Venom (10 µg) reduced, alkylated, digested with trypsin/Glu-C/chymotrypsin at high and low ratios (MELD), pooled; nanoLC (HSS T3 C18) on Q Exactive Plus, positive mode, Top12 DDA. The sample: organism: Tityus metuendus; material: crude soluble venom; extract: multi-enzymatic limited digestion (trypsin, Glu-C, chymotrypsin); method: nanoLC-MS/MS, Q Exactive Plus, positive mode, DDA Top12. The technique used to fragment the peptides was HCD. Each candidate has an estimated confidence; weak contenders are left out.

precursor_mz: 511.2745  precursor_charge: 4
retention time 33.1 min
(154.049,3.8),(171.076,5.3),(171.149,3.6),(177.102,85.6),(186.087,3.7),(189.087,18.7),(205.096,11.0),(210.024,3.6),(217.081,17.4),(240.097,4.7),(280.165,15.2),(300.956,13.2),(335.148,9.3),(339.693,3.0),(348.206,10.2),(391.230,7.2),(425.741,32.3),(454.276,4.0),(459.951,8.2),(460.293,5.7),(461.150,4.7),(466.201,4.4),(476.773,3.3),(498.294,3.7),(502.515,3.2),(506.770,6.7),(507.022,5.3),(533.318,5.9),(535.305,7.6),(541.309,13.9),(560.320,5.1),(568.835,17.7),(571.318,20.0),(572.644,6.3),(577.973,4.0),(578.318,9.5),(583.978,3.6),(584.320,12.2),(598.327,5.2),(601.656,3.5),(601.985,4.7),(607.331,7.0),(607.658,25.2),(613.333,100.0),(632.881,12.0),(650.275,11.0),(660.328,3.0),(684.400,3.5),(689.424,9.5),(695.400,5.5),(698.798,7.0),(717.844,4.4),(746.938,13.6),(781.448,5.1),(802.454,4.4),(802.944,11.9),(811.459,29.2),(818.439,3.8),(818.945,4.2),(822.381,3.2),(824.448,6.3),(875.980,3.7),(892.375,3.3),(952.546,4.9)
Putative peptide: GFSEEDLKAIKEHRAKNA-[-0.9840] (prob. 99%)
Mods: amidation on the C-terminus | Molecular formula: C88H144N28O28 | Monoisotopic mass: 2041.0705 Da | Mass error: -0.8 ppm | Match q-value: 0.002 | Precursor neutral mass: 2041.069 Da
Ion assignments: 177.102 a2+, 186.087 y2-NH3+, 189.087 SE-CO internal, 205.096 b2+, 217.081 SE internal, 339.693 y6-NH3++, 348.206 y6++, 459.951 y12+++, 461.150 SEED internal, 476.773 y8++, 498.294 y13+++, 506.770 precursor-H2O++++, 507.022 precursor-NH3++++, 533.318 y9++, 541.309 y14+++, 560.320 y10-NH3++, 568.835 y10++, 584.320 y15+++, 613.333 y16+++, 632.881 y11++, 689.424 y12++, 695.400 y6+, 746.938 y13++, 802.454 y14-H2O++, 802.944 y14-NH3++, 811.459 y14++, 824.448 y7+, 875.980 y15++, 952.546 y8+